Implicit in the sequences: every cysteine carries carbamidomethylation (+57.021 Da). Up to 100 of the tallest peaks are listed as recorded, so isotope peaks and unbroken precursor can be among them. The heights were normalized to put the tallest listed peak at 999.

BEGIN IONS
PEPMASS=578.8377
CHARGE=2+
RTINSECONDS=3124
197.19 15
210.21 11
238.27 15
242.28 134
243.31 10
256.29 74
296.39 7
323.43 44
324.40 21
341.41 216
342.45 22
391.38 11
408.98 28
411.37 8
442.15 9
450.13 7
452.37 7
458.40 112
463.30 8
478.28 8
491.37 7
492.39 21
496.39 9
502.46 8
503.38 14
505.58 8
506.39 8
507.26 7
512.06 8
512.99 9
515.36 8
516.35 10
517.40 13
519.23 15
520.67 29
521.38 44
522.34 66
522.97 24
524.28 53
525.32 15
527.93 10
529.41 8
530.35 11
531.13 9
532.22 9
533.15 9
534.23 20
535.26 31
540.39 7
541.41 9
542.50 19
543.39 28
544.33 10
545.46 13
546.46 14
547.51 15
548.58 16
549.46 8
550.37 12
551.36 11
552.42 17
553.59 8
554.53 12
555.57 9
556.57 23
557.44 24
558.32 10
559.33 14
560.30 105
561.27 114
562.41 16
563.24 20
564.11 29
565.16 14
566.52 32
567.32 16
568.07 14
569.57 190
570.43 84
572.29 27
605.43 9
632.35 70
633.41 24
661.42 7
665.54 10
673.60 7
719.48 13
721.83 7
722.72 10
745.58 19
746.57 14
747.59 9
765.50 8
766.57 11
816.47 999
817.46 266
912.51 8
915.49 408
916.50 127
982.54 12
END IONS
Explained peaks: [(492.39, "y4"), (816.47, "y7"), (408.98, "y7 2+"), (915.49, "y8"), (458.40, "y8 2+"), (522.34, "y9 2+"), (242.28, "b2"), (341.41, "b3"), (323.43, "b3-H2O"), (535.26, "b5-NH3"), (569.57, "precursor-H2O 2+"), (817.46, "y7 13C"), (916.50, "y8 13C")]
Likeliest peptide: IKVPNLTSER (99%)
Molecular formula: C50H89N15O16; Mass error: -0.3 ppm; Matched intensity: 63%; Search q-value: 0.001; From protein: Ribosome-recycling factor (frr, O51147); Residues: 99-108; Organism: Borreliella burgdorferi; Measured neutral mass: 1155.661 Da; Order taken from the database: P4-L6, T7-R10

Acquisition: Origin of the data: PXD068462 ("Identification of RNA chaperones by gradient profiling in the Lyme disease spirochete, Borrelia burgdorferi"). Derived from Borreliella burgdorferi. Sample conditions: run type: fraction series; strain: B31-5A4; material: cell lysate; medium: BSK-II medium; extract: glycerol gradient 10-40% fraction; fraction: fraction 1. Digestion: trypsin. Spectra were acquired by CID fragmentation; the instrument was LTQ Orbitrap Velos. MS2 resolution: low (0.5 m/z tolerance).